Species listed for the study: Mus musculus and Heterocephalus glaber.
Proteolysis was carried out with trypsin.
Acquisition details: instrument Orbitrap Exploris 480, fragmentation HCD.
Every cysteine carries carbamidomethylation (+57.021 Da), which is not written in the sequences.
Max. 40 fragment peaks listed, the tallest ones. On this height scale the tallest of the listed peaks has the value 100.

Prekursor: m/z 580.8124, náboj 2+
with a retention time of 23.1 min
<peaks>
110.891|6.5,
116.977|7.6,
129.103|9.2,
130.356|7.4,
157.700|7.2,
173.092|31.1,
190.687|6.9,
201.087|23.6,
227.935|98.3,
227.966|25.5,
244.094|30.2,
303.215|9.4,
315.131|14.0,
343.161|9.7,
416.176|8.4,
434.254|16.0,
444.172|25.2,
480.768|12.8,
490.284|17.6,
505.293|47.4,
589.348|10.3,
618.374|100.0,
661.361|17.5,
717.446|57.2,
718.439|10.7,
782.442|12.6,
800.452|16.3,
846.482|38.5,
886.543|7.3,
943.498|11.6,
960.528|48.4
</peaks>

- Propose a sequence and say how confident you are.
  AENEVLAMRK
P(correct): 0.99

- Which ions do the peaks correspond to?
  y2 at 303.215, y3 at 434.254, y4 at 505.293, y5 at 618.374, y6 at 717.446, y7 at 846.482, y8 at 960.528, y8++ at 480.768, b2 at 201.087, b3 at 315.131, b4 at 444.172, y1-H2O at 129.103, y8-NH3 at 943.498, a2 at 173.092, a4 at 416.176, internal-EN at 244.094, internal-NEV at 343.161